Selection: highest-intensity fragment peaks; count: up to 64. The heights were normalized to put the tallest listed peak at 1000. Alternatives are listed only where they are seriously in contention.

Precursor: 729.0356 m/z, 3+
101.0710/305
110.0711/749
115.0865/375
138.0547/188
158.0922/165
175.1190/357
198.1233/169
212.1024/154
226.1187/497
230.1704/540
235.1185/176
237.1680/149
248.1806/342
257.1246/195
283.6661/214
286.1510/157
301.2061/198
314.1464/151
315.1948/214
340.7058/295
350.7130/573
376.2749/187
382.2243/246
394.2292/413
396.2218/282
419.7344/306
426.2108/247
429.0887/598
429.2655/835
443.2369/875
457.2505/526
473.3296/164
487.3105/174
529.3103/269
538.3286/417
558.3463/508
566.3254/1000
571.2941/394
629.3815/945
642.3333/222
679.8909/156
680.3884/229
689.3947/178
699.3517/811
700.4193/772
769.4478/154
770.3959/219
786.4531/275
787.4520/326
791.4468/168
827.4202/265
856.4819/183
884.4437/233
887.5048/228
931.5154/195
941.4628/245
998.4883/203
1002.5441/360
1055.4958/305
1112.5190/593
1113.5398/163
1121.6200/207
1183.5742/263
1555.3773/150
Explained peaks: 175.12 y1 +R | 443.24 y5 | 571.29 y7 +GA | 286.15 y7^2+ | 642.33 y8 +A | 699.35 y9 +G | 770.40 y10 +A | 827.42 y11 +G | 884.44 y12 +G | 941.46 y13 +G | 998.49 y14 +G | 1055.50 y15 +G | 1112.52 y16 +G | 1183.57 y17 +A | 487.31 b3 +[TMT6plex]-GTV | 558.35 b4 +A | 629.38 b5 +A | 700.42 b6 +A | 787.45 b7 +S | 931.52 b9 +SG | 1002.54 b10 +A | 158.09 y1-17 | 426.21 y5-17 | 769.45 b7-18 | 856.48 b8-18 | 212.10 int(PGG) | 226.12 int(GAP) | 257.12 int(GAAG) | 230.17 tag ion
Top candidate: [TMT6plex]-GTVAAASSGAAGGGGGGAGAGAPGGGR [99%]
Elemental formula: C84[13C]4H146N31[15N]O33
Monoisotopic mass: 2184.0835 Da
Error: +0.7 ppm
Share of listed intensity explained: 49%
Bonds covered: 19 of 26
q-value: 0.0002
Order not shown by the fragments: G1-V3, S8-G9, G21-A22, P23-G26

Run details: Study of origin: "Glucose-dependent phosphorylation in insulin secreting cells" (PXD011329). The sample was prepared from Rattus norvegicus. RIPA lysis, TCEP reduction, iodoacetamide alkylation, methanol/chloroform precipitation, trypsin/LysC digestion, TMT10plex labelling and pooling, TiO2 phosphopeptide enrichment; nano RP-LC MS/MS on an LTQ Orbitrap Elite with C18 PepMap columns. Proteolytic enzyme: trypsin. Note that the instrument was LTQ Orbitrap Elite.